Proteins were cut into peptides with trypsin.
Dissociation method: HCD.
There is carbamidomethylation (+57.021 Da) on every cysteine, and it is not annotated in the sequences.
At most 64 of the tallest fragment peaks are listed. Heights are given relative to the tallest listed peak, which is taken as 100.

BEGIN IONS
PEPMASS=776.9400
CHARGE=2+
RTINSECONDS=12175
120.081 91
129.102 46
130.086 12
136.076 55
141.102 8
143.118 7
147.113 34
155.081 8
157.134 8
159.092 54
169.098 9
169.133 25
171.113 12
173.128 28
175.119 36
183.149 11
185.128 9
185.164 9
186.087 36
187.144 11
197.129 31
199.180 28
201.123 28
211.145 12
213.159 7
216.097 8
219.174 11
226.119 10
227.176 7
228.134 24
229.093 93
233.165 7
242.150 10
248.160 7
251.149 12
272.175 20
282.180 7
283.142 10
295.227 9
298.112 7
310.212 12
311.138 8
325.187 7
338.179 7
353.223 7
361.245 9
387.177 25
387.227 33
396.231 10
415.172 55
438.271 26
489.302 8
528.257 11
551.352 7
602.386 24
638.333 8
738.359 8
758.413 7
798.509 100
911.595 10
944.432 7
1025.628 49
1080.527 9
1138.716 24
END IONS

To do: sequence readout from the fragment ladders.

Converting the precursor at m/z 776.9400 (2+) to neutral mass gives 1551.865 Da.

y ions: C-terminus first, starting mass water plus a proton (19.018):
y1 147.113: +128.095 = K
y2 248.160: +101.047 = T
y3 361.245: +113.085 = L/I
y4 489.302: +128.057 = Q
y5 602.386: +113.084 = L/I
y7 798.509: +196.123 = perhaps P + V (order unknown)
y8 911.595: +113.086 = L/I
y9 1025.628: +114.033 = N
y10 1138.716: +113.088 = L/I
MH+ minus the last y ion: 414.16 = a gap of unknown composition

Here is the b series, read from the N-terminus and starting from a proton (1.007):
b2 229.093: +228.086 = perhaps M + P, or N + N (order unknown)
b3 415.172: +186.079 = W
b4 528.257: +113.085 = L/I

Together the steps give <gap 228.086>WLNL<gap 196.123>LQLTK, with each open stretch written as its mass. Leu and Ile weigh the same, so both are written L.

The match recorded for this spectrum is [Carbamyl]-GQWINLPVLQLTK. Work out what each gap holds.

[Carbamyl]-GQ weighs 228.086, for the gap of 228.086.
PV weighs 196.121, for the gap of 196.123.
The whole peptide comes to 1551.877 Da, against 1551.865 measured.

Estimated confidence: 99%
Explained peaks: 129.102: y1-18, 130.086: y1-17, 147.113: y1, 159.092: immonium W, 229.093: b2, 248.160: y2, 310.212: int. LPV, 325.187: int. NLP, 361.245: y3, 387.177: a3, 415.172: b3, 438.271: int. INLP, 489.302: y4, 528.257: b4, 551.352: int. PVLQL, 602.386: y5, 738.359: b6-17, 798.509: y7, 911.595: y8, 1025.628: y9, 1138.716: y10